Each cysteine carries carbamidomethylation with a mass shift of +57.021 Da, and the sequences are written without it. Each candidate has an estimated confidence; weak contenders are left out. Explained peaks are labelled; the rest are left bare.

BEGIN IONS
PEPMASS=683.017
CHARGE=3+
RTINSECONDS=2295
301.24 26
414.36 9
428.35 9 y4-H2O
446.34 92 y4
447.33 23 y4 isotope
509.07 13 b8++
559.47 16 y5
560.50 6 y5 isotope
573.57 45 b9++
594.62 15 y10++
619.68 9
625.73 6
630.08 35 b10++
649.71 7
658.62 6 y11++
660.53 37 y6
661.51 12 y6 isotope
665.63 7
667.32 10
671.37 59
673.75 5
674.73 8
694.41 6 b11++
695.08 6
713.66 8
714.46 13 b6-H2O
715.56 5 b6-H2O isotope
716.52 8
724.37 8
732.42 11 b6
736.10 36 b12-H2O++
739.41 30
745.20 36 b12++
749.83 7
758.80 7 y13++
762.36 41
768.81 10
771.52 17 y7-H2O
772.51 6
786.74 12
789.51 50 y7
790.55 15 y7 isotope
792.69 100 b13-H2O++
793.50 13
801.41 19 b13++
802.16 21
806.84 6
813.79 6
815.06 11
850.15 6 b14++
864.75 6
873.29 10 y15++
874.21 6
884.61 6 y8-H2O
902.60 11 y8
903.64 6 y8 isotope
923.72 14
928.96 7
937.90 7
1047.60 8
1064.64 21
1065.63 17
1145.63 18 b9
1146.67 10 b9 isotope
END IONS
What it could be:
  [Acetyl]-METQTVQRELETLPTTK: 99%
Elemental formula: C86H147N23O32S
Intensity explained: 62%
Backbone bonds with an ion: 11 of 16
Order not shown by the fragments: M1-E2, T3-Q4, T5-V6, T15-K17

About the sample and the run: The sample originates from Mus musculus. The enzyme used for digestion was trypsin. Data acquired on LTQ Orbitrap Velos. The fragment scans are low resolution (about ±0.5 m/z).